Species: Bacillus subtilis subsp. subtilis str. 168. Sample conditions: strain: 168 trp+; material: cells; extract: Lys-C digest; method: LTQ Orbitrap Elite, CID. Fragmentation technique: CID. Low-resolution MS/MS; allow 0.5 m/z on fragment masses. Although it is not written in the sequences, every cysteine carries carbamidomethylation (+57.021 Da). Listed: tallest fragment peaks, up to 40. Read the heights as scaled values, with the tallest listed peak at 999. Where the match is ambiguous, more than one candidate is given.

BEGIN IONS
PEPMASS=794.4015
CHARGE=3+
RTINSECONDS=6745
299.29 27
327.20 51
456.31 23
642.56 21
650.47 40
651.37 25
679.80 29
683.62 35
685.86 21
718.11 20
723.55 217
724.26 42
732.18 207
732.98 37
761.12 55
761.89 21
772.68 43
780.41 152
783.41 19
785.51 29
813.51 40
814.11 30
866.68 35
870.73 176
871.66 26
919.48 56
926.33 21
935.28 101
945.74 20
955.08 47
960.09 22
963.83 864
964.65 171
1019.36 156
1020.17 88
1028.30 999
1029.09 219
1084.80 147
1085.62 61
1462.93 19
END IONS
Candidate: (carb)-GLIEGENYPHLSQHIGEFLGK
How sure: fairly high
Mods: carbamylation on the N-terminus
Elemental formula: C107H161N29O33
Cleavages seen: 9 of 20
Protein match: Methylthioribose kinase (mtnK, O31663)
Taxon: Bacillus subtilis
Measured neutral mass: 2380.183 Da
Ion assignments: {"y18++": 1028.30, "y17++": 963.83, "y19+++ or y13-NH3++": 723.55, "y13++": 732.18, "y15++": 870.73, "y18-H2O++ or y18-NH3++": 1019.36, "y19++": 1084.80, "y16++": 935.28, "b8+": 919.48, "b3+": 327.20, "y6+": 650.47, "y14++": 813.51, "y12++": 683.62, "b15++": 866.68, "b4+": 456.31, "y18+++": 685.86, "y13+": 1462.93}